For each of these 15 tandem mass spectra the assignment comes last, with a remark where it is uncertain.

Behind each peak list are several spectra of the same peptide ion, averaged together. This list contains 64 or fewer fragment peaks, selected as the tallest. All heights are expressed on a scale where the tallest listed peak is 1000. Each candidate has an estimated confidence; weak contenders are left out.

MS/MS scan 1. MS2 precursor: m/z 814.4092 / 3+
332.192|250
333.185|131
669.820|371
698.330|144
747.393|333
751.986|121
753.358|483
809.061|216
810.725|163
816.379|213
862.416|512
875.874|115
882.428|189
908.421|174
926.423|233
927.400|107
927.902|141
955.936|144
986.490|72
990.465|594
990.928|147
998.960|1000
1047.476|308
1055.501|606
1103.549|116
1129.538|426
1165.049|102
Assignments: y3 333.185, y7 747.393, y8 862.416, y9 990.465, y10 1103.549, y12^2 698.330, y17^2 998.960, y18^2 1055.501, b3 332.192, b11^2 669.820, b16^2 955.936
Peptide: LAFISM(+15.99)NRPEYLQDTDVVSAR
P(correct): 90%
Intensity explained: 57% | Cleavages seen: 9 of 20

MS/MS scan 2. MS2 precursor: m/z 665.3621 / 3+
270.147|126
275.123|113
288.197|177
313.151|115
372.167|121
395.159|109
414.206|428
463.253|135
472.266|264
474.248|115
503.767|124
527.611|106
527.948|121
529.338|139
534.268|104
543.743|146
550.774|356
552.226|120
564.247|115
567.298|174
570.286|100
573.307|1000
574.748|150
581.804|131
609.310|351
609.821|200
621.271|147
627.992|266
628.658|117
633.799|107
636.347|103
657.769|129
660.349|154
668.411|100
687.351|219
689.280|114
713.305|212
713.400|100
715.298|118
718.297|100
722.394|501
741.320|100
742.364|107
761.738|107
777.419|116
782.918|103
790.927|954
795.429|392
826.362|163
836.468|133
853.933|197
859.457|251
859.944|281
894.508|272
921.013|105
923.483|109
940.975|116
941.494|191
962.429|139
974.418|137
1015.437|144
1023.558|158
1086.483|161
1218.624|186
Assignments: y2 288.197, y4 529.338, y6 795.429, y7 894.508, y8 1023.558, y10^2 609.310, y12^2 722.394, y13^2 790.927, y13^3 527.611, y14^2 859.457, y14^3 573.307, y15^2 940.975, b3 414.206, b6 777.419, b9^2 550.774, b14^2 853.933, y8-NH3^2 503.767, y12-H2O^2 713.400, EHQ internal 395.159, y13^3 isotope 527.948, y10^2 isotope 609.821
Peptide: IYHHLLGHEVEHQIIR
P(correct): 99%
Intensity explained: 50% | Cleavages seen: 10 of 15

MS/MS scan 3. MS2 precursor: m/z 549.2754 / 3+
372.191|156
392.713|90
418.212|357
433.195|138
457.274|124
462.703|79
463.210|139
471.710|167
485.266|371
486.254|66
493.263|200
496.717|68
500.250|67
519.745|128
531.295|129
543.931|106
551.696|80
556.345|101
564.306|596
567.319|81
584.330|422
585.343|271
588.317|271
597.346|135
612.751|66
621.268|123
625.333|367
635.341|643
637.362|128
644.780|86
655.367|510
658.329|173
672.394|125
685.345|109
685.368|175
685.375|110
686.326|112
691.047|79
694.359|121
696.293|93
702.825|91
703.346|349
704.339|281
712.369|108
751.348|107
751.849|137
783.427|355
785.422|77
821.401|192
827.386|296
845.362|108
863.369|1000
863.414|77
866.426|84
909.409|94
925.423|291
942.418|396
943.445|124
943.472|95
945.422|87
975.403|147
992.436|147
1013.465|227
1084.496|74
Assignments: y3 418.212, y4 531.295, y5 588.317, y6 703.346, y7 863.369, b5 485.266, b6 584.330, b7 655.367, b8 783.427, b9 943.445, y6-NH3 686.326, b7-H2O 637.362, a5 457.274, a6 556.345, b6 isotope 585.343, y6 isotope 704.339
Peptide: KGDAIVAQC(+57.02)N(+0.98)GIWGR
P(correct): 99%
Intensity explained: 40% | Cleavages seen: 8 of 14

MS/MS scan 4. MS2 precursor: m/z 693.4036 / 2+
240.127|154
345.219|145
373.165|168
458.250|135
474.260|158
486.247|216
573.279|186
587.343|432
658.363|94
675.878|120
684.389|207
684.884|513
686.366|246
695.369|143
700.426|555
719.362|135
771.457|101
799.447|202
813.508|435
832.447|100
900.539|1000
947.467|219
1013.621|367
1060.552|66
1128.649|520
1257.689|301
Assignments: y3 345.219, y4 474.260, y5 587.343, y6 700.426, y7 813.508, y8 900.539, y9 1013.621, y10 1128.649, y11 1257.689, b3 373.165, b4 486.247, b5 573.279, b6 686.366, b7 799.447, a4 458.250, a6 658.363, a7 771.457, parent-H2O^2 684.389, parent-NH3^2 684.884
Peptide: KEDLSLILEGLR
P(correct): 99%
Intensity explained: 86% | Cleavages seen: 9 of 11

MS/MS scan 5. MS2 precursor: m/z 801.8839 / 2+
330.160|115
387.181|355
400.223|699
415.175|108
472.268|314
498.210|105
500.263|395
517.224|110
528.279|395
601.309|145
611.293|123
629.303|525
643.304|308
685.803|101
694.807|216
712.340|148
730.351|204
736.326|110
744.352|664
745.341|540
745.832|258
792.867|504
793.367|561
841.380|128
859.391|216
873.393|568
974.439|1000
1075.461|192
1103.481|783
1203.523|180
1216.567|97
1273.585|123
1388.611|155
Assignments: y3 400.223, y4 528.279, y5 643.304, y6 744.352, y7 873.393, y8 974.439, y9 1103.481, y10 1216.567, y11 1273.585, y12 1388.611, y12^2 694.807, b3 330.160, b4 387.181, b5 500.263, b6 629.303, b7 730.351, b8 859.391, b10 1075.461, b11 1203.523, y12-H2O^2 685.803, y13-H2O^2 736.326, b6-H2O 611.293, b7-H2O 712.340, b8-H2O 841.380, a5 472.268, a6 601.309, parent-H2O^2 792.867, parent-NH3^2 793.367, DGLE internal 415.175
Peptide: ITDGLETETDQPQR
P(correct): 99%
Intensity explained: 90% | Cleavages seen: 10 of 13

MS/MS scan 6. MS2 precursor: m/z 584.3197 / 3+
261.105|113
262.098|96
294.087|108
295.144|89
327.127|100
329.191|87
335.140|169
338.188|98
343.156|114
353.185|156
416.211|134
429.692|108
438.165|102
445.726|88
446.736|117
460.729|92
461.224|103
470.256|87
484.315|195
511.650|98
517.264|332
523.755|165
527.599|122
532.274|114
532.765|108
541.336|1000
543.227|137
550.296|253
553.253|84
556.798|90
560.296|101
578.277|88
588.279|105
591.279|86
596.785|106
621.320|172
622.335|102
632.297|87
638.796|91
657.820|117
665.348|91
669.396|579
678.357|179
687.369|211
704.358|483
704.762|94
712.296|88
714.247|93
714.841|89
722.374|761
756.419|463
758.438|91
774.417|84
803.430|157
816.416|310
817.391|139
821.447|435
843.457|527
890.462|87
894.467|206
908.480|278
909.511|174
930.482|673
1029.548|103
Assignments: y4 484.315, y5 541.336, y6 669.396, y7 756.419, y8 843.457, y9 930.482, y10 1029.548, b5 550.296, b6 621.320, b7 722.374, b8 821.447, b9 908.480, y11-H2O^2 556.798, b5-H2O 532.274, b7-H2O 704.358, b8-H2O 803.430, b9-H2O 890.462, b9-H2O^2 445.726, b11-H2O^2 532.765, b12-H2O^2 596.785, SSS internal 262.098
Peptide: IHAIDATVSSSQGPVIR
P(correct): 99%
Intensity explained: 56% | Cleavages seen: 9 of 16

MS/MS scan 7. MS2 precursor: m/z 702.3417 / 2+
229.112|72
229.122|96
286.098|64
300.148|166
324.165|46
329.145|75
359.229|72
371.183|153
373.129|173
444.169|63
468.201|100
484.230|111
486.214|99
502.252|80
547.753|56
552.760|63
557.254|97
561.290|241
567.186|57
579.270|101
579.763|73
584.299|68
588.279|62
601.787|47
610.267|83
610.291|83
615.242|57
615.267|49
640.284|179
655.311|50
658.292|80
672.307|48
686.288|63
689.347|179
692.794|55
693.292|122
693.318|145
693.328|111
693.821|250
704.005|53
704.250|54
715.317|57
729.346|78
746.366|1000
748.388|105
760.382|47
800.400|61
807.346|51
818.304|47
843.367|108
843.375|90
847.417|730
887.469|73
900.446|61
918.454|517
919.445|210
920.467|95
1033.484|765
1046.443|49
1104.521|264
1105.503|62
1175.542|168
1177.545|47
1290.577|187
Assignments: y3 359.229, y5 561.290, y6 689.347, y7 746.366, y8 847.417, y9 918.454, y10 1033.484, y11 1104.521, y11^2 552.760, y12 1175.542, y12^2 588.279, y13 1290.577, b2 229.122, b3 300.148, b4 371.183, b5 486.214, b6 557.254, b7 658.292, b8 715.317, b9 843.375, y6-NH3 672.307, y7-NH3 729.346, y9-H2O 900.446, y12-H2O^2 579.270, y12-NH3^2 579.763, b5-H2O 468.201, b7-H2O 640.284, parent-H2O^2 693.328, parent-NH3^2 693.821, DI internal 229.112, AADA internal 329.145, DAAD internal 373.129, y9 isotope 919.445
Peptide: IDAADATGQSDIAR
P(correct): 99%
Intensity explained: 75% | Cleavages seen: 10 of 13

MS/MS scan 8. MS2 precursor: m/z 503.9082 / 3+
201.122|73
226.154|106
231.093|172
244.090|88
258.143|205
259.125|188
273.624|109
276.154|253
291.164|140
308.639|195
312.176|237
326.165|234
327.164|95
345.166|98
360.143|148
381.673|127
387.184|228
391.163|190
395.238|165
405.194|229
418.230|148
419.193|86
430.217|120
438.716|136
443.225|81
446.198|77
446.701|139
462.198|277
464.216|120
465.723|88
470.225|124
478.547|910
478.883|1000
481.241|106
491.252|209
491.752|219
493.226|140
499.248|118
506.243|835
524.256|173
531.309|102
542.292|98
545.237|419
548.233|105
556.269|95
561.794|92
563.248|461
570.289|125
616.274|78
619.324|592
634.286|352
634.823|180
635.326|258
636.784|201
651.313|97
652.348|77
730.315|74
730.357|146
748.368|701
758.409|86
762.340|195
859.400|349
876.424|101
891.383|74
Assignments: y2 276.154, y3 405.194, y4 506.243, y5 619.324, y6 748.368, y7 876.424, y7^2 438.716, b3 391.163, b4 462.198, b5 563.248, b6 634.286, b7 762.340, b7^2 381.673, b8 891.383, b8^2 446.198, y2-H2O 258.143, y2-NH3 259.125, y3-H2O 387.184, y6-H2O 730.357, y7-NH3 859.400, y8-NH3^2 465.723, b3-CH4SO 327.164, b5-CH4SO 499.248, b5-H2O 545.237, b6-CH4SO 570.289, b6-H2O 616.274, b6-H2O^2 308.639, TE internal 231.093, TEE internal 360.143
Peptide: KM(+15.99)DATAQELTEEK
P(correct): 99%
Intensity explained: 53% | Cleavages seen: 9 of 12

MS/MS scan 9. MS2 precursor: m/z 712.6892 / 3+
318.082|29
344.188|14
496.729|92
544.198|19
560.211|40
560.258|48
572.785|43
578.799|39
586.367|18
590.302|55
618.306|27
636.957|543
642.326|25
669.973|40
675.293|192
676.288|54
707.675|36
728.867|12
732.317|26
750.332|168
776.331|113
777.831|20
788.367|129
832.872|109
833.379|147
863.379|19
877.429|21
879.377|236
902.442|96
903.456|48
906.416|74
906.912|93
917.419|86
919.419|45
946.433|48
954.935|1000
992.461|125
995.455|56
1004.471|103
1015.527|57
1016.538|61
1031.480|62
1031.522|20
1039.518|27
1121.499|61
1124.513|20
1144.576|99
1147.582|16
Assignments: y5 590.302, y6 750.332, y7 879.377, y8 992.461, y8^2 496.729, y9 1121.499, y11^2 675.293, y13^2 776.331, y14^2 832.872, y15^2 906.416, y16^2 954.935, y16^3 636.957, y17^2 1004.471, y17^3 669.973, b8 902.442, b9 1015.527, b10 1144.576, b10^2 572.785, b17^2 995.455, y6-H2O 732.317, y16-NH3^2 946.433, SDD internal 318.082, VPF internal 344.188, PFLSD internal 560.258, y14^2 isotope 833.379, b8 isotope 903.456, y15^2 isotope 906.912, b9 isotope 1016.538
Peptide: KVPFLSDDLEIEC(+57.02)EGKEK
P(correct): 50%
Other candidates: KVPFISDDLEIEC(+57.02)EGKEK (confidence 50%)

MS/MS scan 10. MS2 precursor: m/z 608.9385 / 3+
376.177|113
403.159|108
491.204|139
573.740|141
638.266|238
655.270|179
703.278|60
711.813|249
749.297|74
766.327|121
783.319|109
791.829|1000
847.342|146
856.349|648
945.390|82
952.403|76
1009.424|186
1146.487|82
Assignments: y4 376.177, y5 491.204, y6 638.266, y7 766.327, y8 952.403, y9 1009.424, y10 1146.487, y10^2 573.740, y11^2 655.270, y12^2 711.813, y13^2 791.829, y14^2 856.349, b3 403.159, y7-NH3 749.297, y13-NH3^2 783.319, y14-H2O^2 847.342
Peptide: LEC(+57.02)LYHGWQFDGDGK
P(correct): 99%
Intensity explained: 96% | Cleavages seen: 11 of 14

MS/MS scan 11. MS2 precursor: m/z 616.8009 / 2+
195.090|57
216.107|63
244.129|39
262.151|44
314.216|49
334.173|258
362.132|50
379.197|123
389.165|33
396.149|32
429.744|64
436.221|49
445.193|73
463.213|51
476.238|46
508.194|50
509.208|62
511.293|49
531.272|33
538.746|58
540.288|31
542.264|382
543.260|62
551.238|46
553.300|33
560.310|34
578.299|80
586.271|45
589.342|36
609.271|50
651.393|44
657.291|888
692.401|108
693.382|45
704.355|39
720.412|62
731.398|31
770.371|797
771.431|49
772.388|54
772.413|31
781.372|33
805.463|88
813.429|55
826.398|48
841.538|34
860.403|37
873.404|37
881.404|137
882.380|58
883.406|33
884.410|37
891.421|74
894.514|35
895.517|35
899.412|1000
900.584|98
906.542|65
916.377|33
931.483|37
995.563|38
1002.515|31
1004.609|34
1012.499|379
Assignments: y4 542.264, y5 657.291, y6 770.371, y7 899.412, y8 1012.499, b3 334.173, b4 463.213, y7-H2O 881.404, y7-NH3 882.380, y4 isotope 543.260
Peptide: GYIELDYFGR
P(correct): 99%
Intensity explained: 60% | Cleavages seen: 5 of 9

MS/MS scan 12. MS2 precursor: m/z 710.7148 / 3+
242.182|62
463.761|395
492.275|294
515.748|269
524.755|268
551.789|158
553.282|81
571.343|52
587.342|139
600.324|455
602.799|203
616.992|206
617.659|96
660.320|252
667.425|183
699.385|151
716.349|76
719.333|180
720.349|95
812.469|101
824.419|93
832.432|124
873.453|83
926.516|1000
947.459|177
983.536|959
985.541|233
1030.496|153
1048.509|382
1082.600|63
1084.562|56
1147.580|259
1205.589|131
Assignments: y5 587.342, y8 926.516, y8^2 463.761, y9 983.536, y9^2 492.275, y10 1082.600, b2 242.182, b7 832.432, b8 947.459, b9 1048.509, b9^2 524.755, b10 1147.580, b11^2 602.799, b9-H2O 1030.496, b9-H2O^2 515.748
Peptide: KLC(+57.02)AVM(+15.99)LDTVGPELQVVNK
P(correct): 90%
Intensity explained: 64% | Cleavages seen: 7 of 18

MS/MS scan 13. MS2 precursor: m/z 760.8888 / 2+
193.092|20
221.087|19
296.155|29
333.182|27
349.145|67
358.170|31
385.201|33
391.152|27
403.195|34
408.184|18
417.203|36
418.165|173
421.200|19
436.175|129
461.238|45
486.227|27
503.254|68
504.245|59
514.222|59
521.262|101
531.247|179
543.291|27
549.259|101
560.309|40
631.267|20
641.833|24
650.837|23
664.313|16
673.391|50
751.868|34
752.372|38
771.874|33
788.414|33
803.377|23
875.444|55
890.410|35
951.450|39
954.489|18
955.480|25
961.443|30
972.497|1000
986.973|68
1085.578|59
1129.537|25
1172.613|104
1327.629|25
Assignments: y3 333.182, y4 461.238, y5 560.309, y6 673.391, y7 788.414, y8 875.444, y9 972.497, y10 1085.578, y10^2 543.291, y11 1172.613, y12^2 650.837, b2 221.087, b3 349.145, b4 436.175, b5 549.259, b9 961.443, y9-H2O 954.489, y9-NH3 955.480, y12-H2O^2 641.833, b4-H2O 418.165, b5-H2O 531.247, a2 193.092, a4 408.184, a5 521.262, parent-H2O^2 751.868, parent-NH3^2 752.372, SLPS internal 385.201
Peptide: GYQSLPSDLVQASR
P(correct): 99%
Intensity explained: 79% | Cleavages seen: 10 of 13

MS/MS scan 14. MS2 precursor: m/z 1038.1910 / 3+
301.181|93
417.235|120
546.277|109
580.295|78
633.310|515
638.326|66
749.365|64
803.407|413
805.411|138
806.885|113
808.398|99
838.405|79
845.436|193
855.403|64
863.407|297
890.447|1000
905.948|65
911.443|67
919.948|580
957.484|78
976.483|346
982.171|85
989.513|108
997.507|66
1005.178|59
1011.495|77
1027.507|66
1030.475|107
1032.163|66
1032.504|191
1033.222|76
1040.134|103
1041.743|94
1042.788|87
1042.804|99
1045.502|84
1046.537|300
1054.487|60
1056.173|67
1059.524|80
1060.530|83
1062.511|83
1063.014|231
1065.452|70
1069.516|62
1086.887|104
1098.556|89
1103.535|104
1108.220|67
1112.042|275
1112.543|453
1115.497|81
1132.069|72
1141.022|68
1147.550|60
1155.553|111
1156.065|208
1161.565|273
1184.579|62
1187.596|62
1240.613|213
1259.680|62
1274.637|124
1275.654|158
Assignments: y3 417.235, y4 546.277, y5 633.310, y7 803.407, y8 890.447, y9 989.513, y10 1046.537, y11 1161.565, y12 1274.637, y15^2 808.398, b12 1187.596, b14^2 749.365, b16^2 863.407, b17^2 919.948, b18^2 976.483, b20^2 1062.511, b21^2 1112.042, b22^2 1155.553, b24^2 1240.613, b17-NH3^2 911.443, b21-NH3^2 1103.535, parent-H2O^3 1032.163, parent-NH3^3 1032.504, b21^2 isotope 1112.543, b22^2 isotope 1156.065, y12 isotope 1275.654
Peptide: GVVTPLGHDPDVFYNNLLDGVSGISEIER
P(correct): 90%
Intensity explained: 66% | Cleavages seen: 12 of 28

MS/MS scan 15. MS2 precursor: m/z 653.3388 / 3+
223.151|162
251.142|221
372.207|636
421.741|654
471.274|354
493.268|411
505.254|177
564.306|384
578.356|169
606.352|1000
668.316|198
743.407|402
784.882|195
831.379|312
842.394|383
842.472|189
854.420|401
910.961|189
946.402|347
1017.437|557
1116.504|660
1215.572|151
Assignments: y4 505.254, y5 668.316, y6 831.379, y7 946.402, y8 1017.437, y9 1116.504, y10 1215.572, y14^2 854.420, y15^2 910.961, b4 493.268, b5 606.352, b6 743.407, b6^2 372.207, b7 842.472, b7^2 421.741, b8^2 471.274, b10^2 564.306, b13^2 784.882, b14^2 842.394, a2 223.151, a5 578.356, LH internal 251.142
Peptide: HILELHVVADYYDDKK
P(correct): 99%
Intensity explained: 100% | Cleavages seen: 13 of 15

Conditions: The sample material stems from Zea mays. Tandem mass spectra were obtained by CID.